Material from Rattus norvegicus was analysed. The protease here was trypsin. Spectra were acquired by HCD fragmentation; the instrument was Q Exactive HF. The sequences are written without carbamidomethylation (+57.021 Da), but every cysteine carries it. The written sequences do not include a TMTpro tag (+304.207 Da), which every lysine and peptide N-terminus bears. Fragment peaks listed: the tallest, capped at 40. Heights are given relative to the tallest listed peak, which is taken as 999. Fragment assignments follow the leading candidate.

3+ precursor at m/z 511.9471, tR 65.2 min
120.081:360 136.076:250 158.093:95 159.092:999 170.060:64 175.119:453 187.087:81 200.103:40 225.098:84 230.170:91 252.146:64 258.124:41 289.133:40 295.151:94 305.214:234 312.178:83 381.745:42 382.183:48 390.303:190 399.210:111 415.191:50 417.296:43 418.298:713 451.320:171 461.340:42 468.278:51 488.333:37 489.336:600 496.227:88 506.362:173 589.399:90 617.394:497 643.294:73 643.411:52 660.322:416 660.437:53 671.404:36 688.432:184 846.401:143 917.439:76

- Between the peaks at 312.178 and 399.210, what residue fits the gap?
  Gap 87.032: serine (S), residue mass 87.032.

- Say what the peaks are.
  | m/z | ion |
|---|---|
| 175.12 | y1 +R |
| 312.18 | y2 +H |
| 399.21 | y3 +S |
| 660.32 | y5 +FN |
| 846.40 | y6 +W |
| 917.44 | y7 +A |
| 418.30 | b1 +L |
| 489.34 | b2 +A |
| 617.39 | b3 +Q |
| 688.43 | b4 +A |
| 158.09 | y1-NH3 |
| 295.15 | y2-NH3 |
| 382.18 | y3-NH3 |
| 496.23 | y4-NH3 |
| 643.29 | y5-NH3 |
| 415.19 | y6-NH3^2 |
| 671.40 | b4-NH3 |
| 390.30 | a1 |
| 461.34 | a2 |
| 589.40 | a3 |
| 660.44 | a4 |
| 200.10 | int(AQ) |
| 225.10 | int(SH) |
| 258.12 | int(AW) |
| 120.08 | Imm-F |
| 159.09 | Imm-W |
| 305.21 | whole tag |

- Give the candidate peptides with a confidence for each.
  LAQAWFNSHR
Probability correct: 99%

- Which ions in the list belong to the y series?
  y1, y2, y3, y5, y6 and y7.

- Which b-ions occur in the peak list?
  b1, b2, b3 and b4.